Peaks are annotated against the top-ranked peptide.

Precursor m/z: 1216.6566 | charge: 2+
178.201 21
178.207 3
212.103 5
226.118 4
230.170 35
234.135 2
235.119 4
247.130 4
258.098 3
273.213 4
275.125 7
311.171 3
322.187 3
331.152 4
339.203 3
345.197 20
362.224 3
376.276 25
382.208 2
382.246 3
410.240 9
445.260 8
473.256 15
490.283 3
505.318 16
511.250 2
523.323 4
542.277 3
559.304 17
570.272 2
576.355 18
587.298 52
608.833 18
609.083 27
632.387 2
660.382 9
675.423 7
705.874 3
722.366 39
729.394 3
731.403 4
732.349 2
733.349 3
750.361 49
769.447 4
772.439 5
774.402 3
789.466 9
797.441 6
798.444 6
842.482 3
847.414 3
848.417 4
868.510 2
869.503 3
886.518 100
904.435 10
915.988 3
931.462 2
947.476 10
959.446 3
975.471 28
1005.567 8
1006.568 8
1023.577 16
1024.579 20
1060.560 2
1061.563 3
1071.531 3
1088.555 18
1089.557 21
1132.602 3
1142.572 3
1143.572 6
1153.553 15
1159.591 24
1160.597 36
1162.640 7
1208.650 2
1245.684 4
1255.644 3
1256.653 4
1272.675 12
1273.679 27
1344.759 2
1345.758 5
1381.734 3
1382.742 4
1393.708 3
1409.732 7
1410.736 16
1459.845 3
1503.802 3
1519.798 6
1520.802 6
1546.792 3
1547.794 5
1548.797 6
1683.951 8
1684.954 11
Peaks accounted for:
* 886.518 = y6
* 587.298 = b3
* 750.361 = b4
* 722.366 = a4
* 230.170 = tag ion
* 975.471 = b7
* 376.276 = y1
* 1159.591 = b9
* 1089.557 = b8 isotope
* 345.197 = b1
* 1024.579 = y7 isotope
* 576.355 = y3
* 1088.555 = b8
* 559.304 = a3
* 1023.577 = y7
* 505.318 = y2
* 473.256 = b2
* 1272.675 = b10
* 904.435 = b6
* 947.476 = a7
* 410.240 = int PGAIA
* 789.466 = y5
* 1006.568 = y7-H2O isotope
* 445.260 = a2
* 1005.567 = y7-H2O
* 275.125 = int HH
* 1409.732 = b11
* 675.423 = y4
* 772.439 = y5-NH3
* 212.103 = int PN
* 235.119 = int HP
* 1382.742 = a11 isotope
* 1256.653 = b10-NH3 isotope
* 523.323 = int PGAIAI
* 247.130 = int HH-CO
* 226.118 = int PGA
* 311.171 = int PNV
* 1071.531 = b8-NH3
* 339.203 = int PGAI
* 1381.734 = a11
* 847.414 = b5
* 1142.572 = b9-NH3
* 1546.792 = b12
* 1255.644 = b10-NH3
* 322.187 = int AIH
* 382.208 = int PNVA
* 1344.759 = y10
* 570.272 = b3-NH3
* 1060.560 = a8
* 868.510 = y6-H2O
* 732.349 = b4-H2O
* 511.250 = int PNVAE
Ranking:
- (tmt)-DQNYPGAIAIHHPNVAEK(tmt) (prob. 0.99)
Modifications: a TMT 6/10/11-plex tag on the N-terminus and a TMT 6/10/11-plex tag on K18
Mass error: -1.1 ppm
Explained intensity: 68%
Taxon: Achromobacter lyticus
Observed mass: 2431.299 Da
Residues whose order the peaks leave open: none

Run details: Species sampled: Mus musculus. The proteins underwent trypsin digestion. The measurements used Orbitrap Fusion Lumos as the mass spectrometer and HCD for fragmentation.